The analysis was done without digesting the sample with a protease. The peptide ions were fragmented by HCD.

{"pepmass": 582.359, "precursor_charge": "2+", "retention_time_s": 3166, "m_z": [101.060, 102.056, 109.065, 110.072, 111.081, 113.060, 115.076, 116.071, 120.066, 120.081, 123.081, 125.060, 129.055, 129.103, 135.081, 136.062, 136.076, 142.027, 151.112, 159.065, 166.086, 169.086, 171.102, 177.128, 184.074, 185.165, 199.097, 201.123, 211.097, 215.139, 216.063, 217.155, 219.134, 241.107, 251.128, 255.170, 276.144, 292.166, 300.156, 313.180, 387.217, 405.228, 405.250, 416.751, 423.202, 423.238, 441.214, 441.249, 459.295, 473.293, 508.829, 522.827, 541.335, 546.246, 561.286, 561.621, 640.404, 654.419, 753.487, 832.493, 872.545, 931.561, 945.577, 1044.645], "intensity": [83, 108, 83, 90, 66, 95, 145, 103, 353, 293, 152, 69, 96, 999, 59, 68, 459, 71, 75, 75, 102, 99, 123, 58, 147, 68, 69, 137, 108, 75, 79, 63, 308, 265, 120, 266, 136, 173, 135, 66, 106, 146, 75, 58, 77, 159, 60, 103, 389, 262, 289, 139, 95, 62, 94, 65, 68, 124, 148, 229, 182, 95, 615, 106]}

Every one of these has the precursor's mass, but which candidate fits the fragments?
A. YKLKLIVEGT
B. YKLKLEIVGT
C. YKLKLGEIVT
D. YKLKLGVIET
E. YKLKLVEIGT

Answer: C

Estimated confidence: 99%
Ion assignments:
102.06 → y1-H2O
120.07 → y1
136.08 → immonium Y
201.12 → y2-H2O
219.13 → y2
292.17 → b2
300.16 → internal-LGE
405.25 → b3
416.75 → b7++
473.29 → b8++
522.83 → b9++
832.49 → b7
872.55 → y8
945.58 → b8
1044.65 → b9